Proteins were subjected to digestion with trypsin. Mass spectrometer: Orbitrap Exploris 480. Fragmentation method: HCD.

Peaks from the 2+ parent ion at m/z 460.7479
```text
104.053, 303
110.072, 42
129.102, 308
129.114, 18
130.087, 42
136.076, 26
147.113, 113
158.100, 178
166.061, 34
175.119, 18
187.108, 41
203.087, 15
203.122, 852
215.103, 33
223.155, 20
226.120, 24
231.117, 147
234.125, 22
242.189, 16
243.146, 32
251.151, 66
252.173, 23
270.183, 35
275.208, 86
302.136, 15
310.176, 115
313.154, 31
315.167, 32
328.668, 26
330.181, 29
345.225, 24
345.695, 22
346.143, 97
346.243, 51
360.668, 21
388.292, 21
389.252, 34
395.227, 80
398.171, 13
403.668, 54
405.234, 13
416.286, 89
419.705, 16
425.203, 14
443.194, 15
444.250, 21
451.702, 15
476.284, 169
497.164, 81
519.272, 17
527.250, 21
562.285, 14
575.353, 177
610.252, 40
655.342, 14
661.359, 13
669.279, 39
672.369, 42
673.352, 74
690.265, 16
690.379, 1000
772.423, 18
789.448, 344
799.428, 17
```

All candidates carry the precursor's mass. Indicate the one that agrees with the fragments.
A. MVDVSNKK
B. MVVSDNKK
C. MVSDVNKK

The answer is A. Tally of matched b and y ions: 11 for A, 9 for B and 8 for C.

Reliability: confident
Fragment matches: 147.11 = y1 | 275.21 = y2 | 389.25 = y3 | 476.28 = y4 | 575.35 = y5 | 690.38 = y6 | 345.70 = y6 2+ | 789.45 = y7 | 395.23 = y7 2+ | 231.12 = b2 | 346.14 = b3 | 129.10 = y1-H2O | 130.09 = y1-NH3 | 672.37 = y6-H2O | 673.35 = y6-NH3 | 772.42 = y7-NH3 | 203.12 = a2 | 187.11 = internal VS | 215.10 = internal VD | 243.15 = internal NK | 302.14 = internal DVS | 330.18 = internal SNK | 104.05 = Imm-M